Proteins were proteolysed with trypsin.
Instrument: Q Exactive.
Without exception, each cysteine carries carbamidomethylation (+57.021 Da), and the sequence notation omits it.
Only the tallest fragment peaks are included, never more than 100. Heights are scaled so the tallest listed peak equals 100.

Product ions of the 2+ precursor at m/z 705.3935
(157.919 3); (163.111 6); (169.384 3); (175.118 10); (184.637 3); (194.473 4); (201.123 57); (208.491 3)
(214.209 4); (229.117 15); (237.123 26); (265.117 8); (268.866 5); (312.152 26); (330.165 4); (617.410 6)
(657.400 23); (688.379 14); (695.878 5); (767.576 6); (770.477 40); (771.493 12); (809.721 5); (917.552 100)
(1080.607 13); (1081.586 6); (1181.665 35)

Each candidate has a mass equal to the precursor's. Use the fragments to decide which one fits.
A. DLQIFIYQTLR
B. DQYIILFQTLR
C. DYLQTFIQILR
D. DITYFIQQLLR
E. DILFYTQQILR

DITYFIQQLLR, choice D. b and y ions matched to peaks: 3 for A, 1 for B, 1 for C, 8 for D and 4 for E.

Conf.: very high
Matched peaks: 175.118 y1 +R | 657.400 y5 | 770.477 y6 +I | 917.552 y7 +F | 1080.607 y8 +Y | 1181.665 y9 +T | 229.117 b2 +DI | 330.165 b3 +T | 312.152 b3-H2O | 201.123 a2 | 237.123 internal-TY-CO | 265.117 internal-TY